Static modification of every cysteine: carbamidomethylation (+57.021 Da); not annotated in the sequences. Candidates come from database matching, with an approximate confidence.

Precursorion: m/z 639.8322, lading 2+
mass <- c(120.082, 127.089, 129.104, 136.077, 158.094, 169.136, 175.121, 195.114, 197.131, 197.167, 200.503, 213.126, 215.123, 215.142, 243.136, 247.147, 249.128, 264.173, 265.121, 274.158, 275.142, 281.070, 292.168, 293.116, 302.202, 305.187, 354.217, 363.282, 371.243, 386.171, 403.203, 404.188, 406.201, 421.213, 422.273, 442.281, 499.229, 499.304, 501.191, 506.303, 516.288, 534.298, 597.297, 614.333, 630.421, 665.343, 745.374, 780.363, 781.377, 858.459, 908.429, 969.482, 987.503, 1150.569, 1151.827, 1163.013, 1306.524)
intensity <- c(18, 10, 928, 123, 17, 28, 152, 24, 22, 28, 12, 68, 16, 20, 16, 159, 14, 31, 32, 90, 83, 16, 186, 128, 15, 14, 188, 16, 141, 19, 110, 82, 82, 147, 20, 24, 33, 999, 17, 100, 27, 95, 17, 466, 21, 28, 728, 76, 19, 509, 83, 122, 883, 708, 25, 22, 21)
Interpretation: KYEIMDGAPVR (99%)
Chemical formula: C56H91N15O17S
Matched intensity: 79%
Bond coverage: 9 of 10
Order taken from the database: P9-V10
Peak identities: y1 175.121 | y3 371.243 | y4 442.281 | y5 499.304 | y6 614.333 | y7 745.374 | y8 858.459 | y9 987.503 | y10 1150.569 | b2 292.168 | b3 421.213 | b4 534.298 | b5 665.343 | b6 780.363 | b8 908.429 | y1-NH3 158.094 | y3-NH3 354.217 | b2-H2O 274.158 | b2-NH3 275.142 | b3-H2O 403.203 | b3-NH3 404.188 | b4-H2O 516.288 | a2 264.173 | a4 506.303 | PV-CO internal 169.136 | PV internal 197.131 | EI-CO internal 215.142 | EI internal 243.136 | YE-CO internal 265.121 | YE internal 293.116 | YEI internal 406.201 | Imm-Y 136.077

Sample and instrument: The sample under study is from Homo sapiens. The method of fragmentation was HCD.